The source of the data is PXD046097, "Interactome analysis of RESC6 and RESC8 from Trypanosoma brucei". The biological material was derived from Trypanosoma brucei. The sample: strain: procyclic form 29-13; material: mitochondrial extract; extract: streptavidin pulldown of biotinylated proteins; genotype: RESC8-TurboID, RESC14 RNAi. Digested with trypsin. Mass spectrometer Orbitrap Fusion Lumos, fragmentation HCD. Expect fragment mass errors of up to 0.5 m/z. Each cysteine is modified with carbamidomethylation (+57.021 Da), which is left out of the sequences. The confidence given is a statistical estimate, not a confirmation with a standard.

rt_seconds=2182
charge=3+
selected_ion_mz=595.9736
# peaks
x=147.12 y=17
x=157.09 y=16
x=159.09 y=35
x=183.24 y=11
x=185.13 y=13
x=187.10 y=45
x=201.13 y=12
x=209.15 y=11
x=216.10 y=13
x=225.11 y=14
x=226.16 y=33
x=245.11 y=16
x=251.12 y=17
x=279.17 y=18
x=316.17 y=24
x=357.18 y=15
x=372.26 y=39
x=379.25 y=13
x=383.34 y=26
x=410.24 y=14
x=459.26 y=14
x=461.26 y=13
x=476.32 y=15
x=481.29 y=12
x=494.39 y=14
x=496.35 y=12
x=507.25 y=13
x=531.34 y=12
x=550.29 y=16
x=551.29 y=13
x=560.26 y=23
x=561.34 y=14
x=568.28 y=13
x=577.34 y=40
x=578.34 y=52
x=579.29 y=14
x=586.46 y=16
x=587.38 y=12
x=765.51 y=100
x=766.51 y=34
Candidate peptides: {"ADEVDYTNLPAPKPQK": "90%"}
Elemental formula: C79H124N20O27 | Monoisotopic mass: 1784.8945 Da | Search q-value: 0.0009 | Species: Trypanosoma brucei | Measured neutral mass: 1784.899 Da | Residues whose order the peaks leave open: A1-D2, V4-L9, P10-K13, P14-Q15
Fragment ions: 147.12 (y_1) | 372.26 (y_3) | 765.51 (y_7) | 383.34 (y_7++) | 187.10 (b_2) | 316.17 (b_3) | 586.46 (b_11-H2O++) | 159.09 (a_2) | 766.51 (y_7 13C)